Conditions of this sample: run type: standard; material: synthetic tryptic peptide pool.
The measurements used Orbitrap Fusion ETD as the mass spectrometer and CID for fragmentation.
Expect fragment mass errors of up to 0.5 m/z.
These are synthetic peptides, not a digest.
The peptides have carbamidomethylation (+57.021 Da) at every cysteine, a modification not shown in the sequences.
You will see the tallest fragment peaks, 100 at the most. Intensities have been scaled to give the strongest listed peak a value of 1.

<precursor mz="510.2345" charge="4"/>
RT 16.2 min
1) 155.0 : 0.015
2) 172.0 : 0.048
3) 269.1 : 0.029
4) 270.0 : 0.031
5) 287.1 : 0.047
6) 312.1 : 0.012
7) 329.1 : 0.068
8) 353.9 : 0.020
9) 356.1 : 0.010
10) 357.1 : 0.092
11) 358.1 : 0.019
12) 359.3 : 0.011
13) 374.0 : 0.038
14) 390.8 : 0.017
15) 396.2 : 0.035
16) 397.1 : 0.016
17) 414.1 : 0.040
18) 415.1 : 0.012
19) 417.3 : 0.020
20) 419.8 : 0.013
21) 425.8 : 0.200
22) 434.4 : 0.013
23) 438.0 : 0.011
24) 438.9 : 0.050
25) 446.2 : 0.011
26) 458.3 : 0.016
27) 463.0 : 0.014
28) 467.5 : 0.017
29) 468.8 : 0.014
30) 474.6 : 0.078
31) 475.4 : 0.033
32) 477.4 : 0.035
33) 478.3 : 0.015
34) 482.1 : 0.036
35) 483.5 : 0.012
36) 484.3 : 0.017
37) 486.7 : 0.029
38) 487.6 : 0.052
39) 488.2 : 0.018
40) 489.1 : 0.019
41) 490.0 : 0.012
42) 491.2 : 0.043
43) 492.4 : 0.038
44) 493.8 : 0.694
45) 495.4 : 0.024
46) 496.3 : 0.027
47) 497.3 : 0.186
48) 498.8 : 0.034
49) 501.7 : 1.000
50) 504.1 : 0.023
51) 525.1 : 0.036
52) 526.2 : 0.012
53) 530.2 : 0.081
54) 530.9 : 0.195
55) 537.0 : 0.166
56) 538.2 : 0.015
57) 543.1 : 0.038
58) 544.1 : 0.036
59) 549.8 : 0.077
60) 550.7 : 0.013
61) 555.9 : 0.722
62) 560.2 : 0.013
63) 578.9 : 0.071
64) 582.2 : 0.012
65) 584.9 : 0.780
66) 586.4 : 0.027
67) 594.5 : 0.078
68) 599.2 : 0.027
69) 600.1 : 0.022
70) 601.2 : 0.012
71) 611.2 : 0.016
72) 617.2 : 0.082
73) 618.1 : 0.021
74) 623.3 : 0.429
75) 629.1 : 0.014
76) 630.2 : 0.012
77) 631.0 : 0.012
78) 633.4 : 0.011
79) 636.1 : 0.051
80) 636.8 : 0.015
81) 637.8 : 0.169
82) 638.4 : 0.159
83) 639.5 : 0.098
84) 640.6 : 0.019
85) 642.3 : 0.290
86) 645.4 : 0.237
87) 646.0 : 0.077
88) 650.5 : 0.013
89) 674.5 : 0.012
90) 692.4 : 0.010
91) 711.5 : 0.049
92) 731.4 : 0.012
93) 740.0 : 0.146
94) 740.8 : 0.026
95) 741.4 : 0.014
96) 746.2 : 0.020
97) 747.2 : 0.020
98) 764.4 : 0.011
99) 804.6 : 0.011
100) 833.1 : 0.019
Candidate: NGDSGEGFSQGSHLQPHQR 0.99
Mods: none
Formula: C83H124N30O31
Share of listed intensity explained: 67%
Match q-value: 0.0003
Precursor neutral mass: 2036.909 Da
Order taken from the database: G5-E6, S12-R19
Interpreted peaks:
ion	m/z
b2+	172.0
b3+	287.1
b4-NH3+	357.1
b4-NH3+ iso1	358.1
b4+	374.0
b5-NH3+	414.1
b5-NH3+ iso1	415.1
y11+++	425.8
y13+++	493.8
y8++	501.7
y9++	530.2
y14+++ or y4+	537.0
b6-NH3+	543.1
y15+++	555.9
y16+++	584.9
y10++	594.5
b7-H2O+	599.2
b7+	617.2
b7+ iso1	618.1
y17+++	623.3
y11++	637.8
y18+++	642.3
y12++	711.5
y13++	740.0
b8-NH3+	747.2